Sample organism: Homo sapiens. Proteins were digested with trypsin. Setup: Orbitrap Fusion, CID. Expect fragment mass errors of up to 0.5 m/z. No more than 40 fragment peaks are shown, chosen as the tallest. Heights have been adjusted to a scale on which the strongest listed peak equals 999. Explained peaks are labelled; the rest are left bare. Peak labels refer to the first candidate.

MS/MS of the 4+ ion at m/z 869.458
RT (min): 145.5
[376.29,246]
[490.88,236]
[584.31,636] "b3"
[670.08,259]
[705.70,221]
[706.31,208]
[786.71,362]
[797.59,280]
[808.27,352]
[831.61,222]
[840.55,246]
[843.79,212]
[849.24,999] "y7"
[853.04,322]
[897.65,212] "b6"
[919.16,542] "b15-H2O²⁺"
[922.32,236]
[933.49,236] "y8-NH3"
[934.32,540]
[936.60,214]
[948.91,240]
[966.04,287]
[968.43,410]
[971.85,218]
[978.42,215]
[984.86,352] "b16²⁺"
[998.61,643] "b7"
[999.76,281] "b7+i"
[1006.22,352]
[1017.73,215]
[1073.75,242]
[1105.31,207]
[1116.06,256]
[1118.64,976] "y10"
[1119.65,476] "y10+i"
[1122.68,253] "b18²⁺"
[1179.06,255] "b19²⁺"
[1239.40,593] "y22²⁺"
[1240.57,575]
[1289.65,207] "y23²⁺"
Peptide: [TMT6plex]-QLLPESTPAGNQEMELFELPATYEIGIVR
Estimated confidence: 0.60